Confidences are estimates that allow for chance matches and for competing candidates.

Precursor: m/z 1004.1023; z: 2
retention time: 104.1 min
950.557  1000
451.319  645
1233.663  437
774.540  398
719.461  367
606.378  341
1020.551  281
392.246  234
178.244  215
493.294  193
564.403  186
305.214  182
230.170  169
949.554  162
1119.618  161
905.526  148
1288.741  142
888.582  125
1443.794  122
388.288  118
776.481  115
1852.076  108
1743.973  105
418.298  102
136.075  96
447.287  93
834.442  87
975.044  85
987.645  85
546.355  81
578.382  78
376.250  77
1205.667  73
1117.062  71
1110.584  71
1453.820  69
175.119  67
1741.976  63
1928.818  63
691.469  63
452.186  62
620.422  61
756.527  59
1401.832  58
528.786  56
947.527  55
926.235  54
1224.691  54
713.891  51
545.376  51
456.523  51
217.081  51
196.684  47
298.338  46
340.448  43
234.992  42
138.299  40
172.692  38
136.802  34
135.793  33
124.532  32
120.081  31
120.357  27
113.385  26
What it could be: {"[TMTpro]-STLIGEDVNPLIK[TMTpro]": "99%"}
Formula: C78[13C]14H157N17[15N]4O27 | Calculated monoisotopic mass: 2006.1909 Da | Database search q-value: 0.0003 | From protein: DNA mismatch repair protein Msh3 (MSH3, P20585) | Protein positions: 337-349 | Organism: Homo sapiens
Peak assignments:
* 305.214 = intact tag
* 392.246 = b1
* 451.319 = y1
* 493.294 = b2
* 564.403 = y2
* 578.382 = a3
* 606.378 = b3
* 691.469 = a4
* 719.461 = b4
* 756.527 = y4-H2O
* 774.540 = y4
* 776.481 = b5
* 888.582 = y5
* 905.526 = b6
* 987.645 = y6
* 1020.551 = b7
* 1119.618 = b8
* 1205.667 = a9
* 1233.663 = b9
* 1288.741 = y9
* 1401.832 = y10
* 1443.794 = b11

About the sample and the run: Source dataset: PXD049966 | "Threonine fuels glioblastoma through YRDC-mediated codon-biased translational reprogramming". Source species: Homo sapiens. Conditions of this sample: strain: GSC456; material: glioblastoma stem cells; health: glioblastoma; fraction: 04. Proteins were digested with trypsin. Fragmentation: HCD; instrument: Orbitrap Fusion Lumos.